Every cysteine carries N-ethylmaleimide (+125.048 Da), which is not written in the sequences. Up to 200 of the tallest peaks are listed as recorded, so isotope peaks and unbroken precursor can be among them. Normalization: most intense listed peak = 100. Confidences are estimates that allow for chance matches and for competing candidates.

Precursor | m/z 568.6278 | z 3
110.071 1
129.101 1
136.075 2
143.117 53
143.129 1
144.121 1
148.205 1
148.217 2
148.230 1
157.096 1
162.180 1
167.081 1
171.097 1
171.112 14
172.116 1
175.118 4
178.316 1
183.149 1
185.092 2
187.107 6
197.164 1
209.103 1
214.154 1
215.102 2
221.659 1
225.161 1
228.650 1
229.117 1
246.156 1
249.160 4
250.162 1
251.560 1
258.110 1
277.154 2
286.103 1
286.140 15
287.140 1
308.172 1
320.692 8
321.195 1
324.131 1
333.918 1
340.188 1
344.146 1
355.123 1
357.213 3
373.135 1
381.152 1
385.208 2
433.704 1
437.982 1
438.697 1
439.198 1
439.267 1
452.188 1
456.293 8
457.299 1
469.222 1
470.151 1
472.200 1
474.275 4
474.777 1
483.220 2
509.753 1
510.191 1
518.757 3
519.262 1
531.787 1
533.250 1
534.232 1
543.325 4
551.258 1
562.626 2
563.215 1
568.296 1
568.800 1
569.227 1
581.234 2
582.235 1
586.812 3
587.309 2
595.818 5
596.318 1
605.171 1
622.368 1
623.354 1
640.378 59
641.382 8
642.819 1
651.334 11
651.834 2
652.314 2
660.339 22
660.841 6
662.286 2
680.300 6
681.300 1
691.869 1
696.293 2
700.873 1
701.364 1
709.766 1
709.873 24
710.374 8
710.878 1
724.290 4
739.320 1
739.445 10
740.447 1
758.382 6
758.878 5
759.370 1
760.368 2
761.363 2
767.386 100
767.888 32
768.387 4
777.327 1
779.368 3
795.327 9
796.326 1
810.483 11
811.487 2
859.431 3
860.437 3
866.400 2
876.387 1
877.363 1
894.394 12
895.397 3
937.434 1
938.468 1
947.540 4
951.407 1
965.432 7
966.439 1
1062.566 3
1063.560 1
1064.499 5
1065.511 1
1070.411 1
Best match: GLDVEQDHAVPSPLAR (prob. 99%)
Modified residues: none
Chemical formula: C73H118N22O25
Calculated mass: 1702.8638 Da
Precursor error: -1.3 ppm
Bond coverage: 13 of 15
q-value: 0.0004
Peak annotations: 175.118 = y1; 246.156 = y2; 456.293 = y4; 228.650 = y4 2+; 543.325 = y5; 640.378 = y6; 320.692 = y6 2+; 739.445 = y7; 810.483 = y8; 947.540 = y9; 474.275 = y9 2+; 1062.566 = y10; 531.787 = y10 2+; 595.818 = y11 2+; 660.339 = y12 2+; 709.873 = y13 2+; 767.386 = y14 2+; 171.112 = b2; 286.140 = b3; 385.208 = b4; 894.394 = b8; 965.432 = b9; 483.220 = b9 2+; 1064.499 = b10; 439.267 = y4-NH3; 622.368 = y6-H2O; 623.354 = y6-NH3; 586.812 = y11-H2O 2+; 651.334 = y12-H2O 2+; 700.873 = y13-H2O 2+; 701.364 = y13-NH3 2+; 758.382 = y14-H2O 2+; 739.320 = b7-H2O; 876.387 = b8-H2O; 877.363 = b8-NH3; 438.697 = b8-H2O 2+; 143.117 = a2; 357.213 = a4; 866.400 = a8; 937.434 = a9; 562.626 = prec-H2O 3+; 157.096 = int. PS-CO; 167.081 = int. PS-H2O; 185.092 = int. PS; 187.107 = int. DV-CO; 209.103 = int. HA; 215.102 = int. DV; 229.117 = int. LD; 258.110 = int. EQ; 308.172 = int. HAV; 324.131 = int. DHA; 344.146 = int. DVE; 355.123 = int. EQD-H2O; 373.135 = int. EQD; 381.152 = int. QDH; 452.188 = int. QDHA; 472.200 = int. DVEQ; 510.191 = int. EQDH; 110.071 = Imm-H; 144.121 = a2 isotope; 172.116 = b2 isotope; 287.140 = b3 isotope; 321.195 = y6 2+ isotope; 439.198 = b8-H2O 2+ isotope; 457.299 = y4 isotope; 474.777 = y9 2+ isotope; 587.309 = y11-H2O 2+ isotope; 596.318 = y11 2+ isotope; 641.382 = y6 isotope; 651.834 = y12-H2O 2+ isotope; 660.841 = y12 2+ isotope; 710.374 = y13 2+ isotope; 710.878 = y13 2+ 2nd isotope; 740.447 = y7 isotope; 758.878 = y14-H2O 2+ isotope; 767.888 = y14 2+ isotope; 768.387 = y14 2+ 2nd isotope; 811.487 = y8 isotope; 895.397 = b8 isotope; 966.439 = b9 isotope; 1063.560 = y10 isotope; 1065.511 = b10 isotope

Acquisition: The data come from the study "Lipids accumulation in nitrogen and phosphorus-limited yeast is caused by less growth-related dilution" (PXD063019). The study covers Yarrowia lipolytica and Rhodotorula toruloides. Sample conditions: strain: IFO0880; material: cells; method: label-free data-dependent acquisition, Orbitrap Fusion Lumos. Protease: trypsin. Fragmentation method: HCD.